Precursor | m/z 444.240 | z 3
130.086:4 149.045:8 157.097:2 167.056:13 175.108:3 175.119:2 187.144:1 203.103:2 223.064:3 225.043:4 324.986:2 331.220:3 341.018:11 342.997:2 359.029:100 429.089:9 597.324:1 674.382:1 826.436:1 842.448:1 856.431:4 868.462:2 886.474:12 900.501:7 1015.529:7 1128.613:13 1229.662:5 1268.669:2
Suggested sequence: TTLDNLNLDRR (prob. 0.99)
Mods: none
Elemental formula: C54H95N19O20
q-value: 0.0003
From protein: Large ribosomal subunit protein uL30 (rpl30p, A0A060HK13)
Residues: 25-35
Taxon: Nitrososphaera viennensis
Precursor neutral mass: 1329.698 Da
Residues whose order the peaks leave open: N5-D9
Assigned peaks: 175.119 y1, 331.220 y2, 900.501 y7, 1015.529 y8, 1128.613 y9, 1229.662 y10, 203.103 b2, 175.108 a2

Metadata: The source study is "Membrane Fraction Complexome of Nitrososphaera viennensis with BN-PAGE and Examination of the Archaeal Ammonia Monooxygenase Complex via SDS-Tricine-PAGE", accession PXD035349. The sample was taken from Nitrososphaera viennensis EN76. The sample: strain: EN76; material: membrane fraction; medium: freshwater medium with ammonium chloride and pyruvate; setting: continuous bioreactor culture; extract: n-dodecyl-beta-D-maltoside solubilised membrane proteins, gel bands. The protease here was trypsin. MS used: Q Exactive HF. The peak lists were processed by MaxQuant, which moves fragments of known charge to their 1+ m/z.